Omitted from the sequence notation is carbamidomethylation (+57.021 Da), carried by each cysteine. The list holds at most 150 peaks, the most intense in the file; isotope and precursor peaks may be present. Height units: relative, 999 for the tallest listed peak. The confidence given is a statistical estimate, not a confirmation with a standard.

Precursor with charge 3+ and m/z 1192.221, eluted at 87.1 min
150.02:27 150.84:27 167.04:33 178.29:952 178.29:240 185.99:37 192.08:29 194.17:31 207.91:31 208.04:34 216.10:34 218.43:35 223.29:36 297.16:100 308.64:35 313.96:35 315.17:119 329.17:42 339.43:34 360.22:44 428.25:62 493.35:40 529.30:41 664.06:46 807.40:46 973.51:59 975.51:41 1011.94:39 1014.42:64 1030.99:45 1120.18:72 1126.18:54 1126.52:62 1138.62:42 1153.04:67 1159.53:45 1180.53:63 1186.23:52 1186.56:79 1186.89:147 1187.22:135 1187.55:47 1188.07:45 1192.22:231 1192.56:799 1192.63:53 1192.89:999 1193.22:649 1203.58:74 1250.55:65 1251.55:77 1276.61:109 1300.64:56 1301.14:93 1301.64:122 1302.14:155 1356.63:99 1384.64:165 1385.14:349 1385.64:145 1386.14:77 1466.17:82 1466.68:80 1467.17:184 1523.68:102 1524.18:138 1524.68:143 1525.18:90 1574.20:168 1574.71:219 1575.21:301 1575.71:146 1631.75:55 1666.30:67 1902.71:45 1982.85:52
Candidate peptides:
1) VTNLTDYGCFVEIEEGVEGLVHVSEMDW(kyn)TNK (very low, 35%)
Measured neutral mass: 3573.641 Da
Labelled peaks:
b_3-H2O	297.16
b_3	315.17
b_4	428.25
b_5	529.30
b_7	807.40
y_8	1014.42
y_20(2+)	1153.04
prec(3+)	1192.22
prec(3+) isotope	1192.56
prec(3+) 2nd isotope	1192.89
prec(3+) 3rd isotope	1193.22
y_10	1250.55
y_10 isotope	1251.55
y_24(2+)	1384.64
y_24(2+) isotope	1385.14
y_24(2+) 2nd isotope	1385.64
y_24(2+) 3rd isotope	1386.14
y_25(2+)	1466.17
y_25(2+) isotope	1466.68
y_25(2+) 2nd isotope	1467.17
y_26(2+)	1523.68
y_26(2+) isotope	1524.18
y_26(2+) 2nd isotope	1524.68
y_26(2+) 3rd isotope	1525.18
y_27(2+)	1574.20
y_27(2+) isotope	1574.71
y_27(2+) 2nd isotope	1575.21
y_27(2+) 3rd isotope	1575.71
y_14-NH3	1631.75

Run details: Taxonomy: Escherichia coli. Conditions of this sample: fraction: peptide SEC fraction 6. Protein digestion was performed with trypsin. Instrument: Orbitrap Fusion Lumos, HCD.